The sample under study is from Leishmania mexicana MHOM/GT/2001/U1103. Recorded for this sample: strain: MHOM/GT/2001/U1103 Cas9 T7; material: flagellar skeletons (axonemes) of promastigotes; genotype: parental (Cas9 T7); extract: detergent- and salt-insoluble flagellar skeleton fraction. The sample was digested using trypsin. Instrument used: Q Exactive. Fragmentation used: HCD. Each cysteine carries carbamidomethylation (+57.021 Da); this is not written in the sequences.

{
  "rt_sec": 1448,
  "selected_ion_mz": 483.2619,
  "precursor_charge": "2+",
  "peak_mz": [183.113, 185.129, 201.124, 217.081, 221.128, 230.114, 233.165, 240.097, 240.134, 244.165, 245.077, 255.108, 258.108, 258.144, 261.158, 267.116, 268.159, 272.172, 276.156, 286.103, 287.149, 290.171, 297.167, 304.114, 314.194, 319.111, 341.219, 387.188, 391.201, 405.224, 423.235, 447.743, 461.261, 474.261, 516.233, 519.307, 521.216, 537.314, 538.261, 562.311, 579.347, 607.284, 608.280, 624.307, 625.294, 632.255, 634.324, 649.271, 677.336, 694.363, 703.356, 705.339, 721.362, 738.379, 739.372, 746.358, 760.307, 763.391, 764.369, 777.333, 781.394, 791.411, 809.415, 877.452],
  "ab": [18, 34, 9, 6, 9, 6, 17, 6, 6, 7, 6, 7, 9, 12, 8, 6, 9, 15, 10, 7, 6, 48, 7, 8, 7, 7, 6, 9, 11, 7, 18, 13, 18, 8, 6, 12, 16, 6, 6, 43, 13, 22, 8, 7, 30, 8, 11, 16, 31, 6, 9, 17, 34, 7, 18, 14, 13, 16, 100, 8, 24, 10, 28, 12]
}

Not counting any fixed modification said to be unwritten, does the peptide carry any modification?
No, none to report.

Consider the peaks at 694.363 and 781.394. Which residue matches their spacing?
The separation is 87.031, consistent with serine (S) at residue mass 87.032.

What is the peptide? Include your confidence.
{"ALSDTFRR": 0.99}

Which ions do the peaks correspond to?
m/z 183.113: int LS-H2O
m/z 185.129: b2
m/z 201.124: int LS
m/z 217.081: int DT
m/z 244.165: a3
m/z 286.103: int SDT-H2O
m/z 290.171: y4^2+
m/z 304.114: int SDT
m/z 314.194: y2-NH3
m/z 387.188: b4
m/z 391.201: y6^2+
m/z 405.224: int TFR
m/z 447.743: y7^2+
m/z 461.261: y3-NH3
m/z 474.261: p-H2O^2+
m/z 562.311: y4-NH3
m/z 677.336: y5-NH3
m/z 694.363: y5
m/z 763.391: y6-H2O
m/z 764.369: y6-NH3
m/z 781.394: y6
m/z 791.411: b7
m/z 877.452: y7-NH3

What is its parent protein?
Thioredoxin domain-containing protein (LMXM_36_3090, E9AT87), residues 47 to 54.

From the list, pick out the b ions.
b2, b4 and b7.

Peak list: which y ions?
y4, y5, y6 and y7.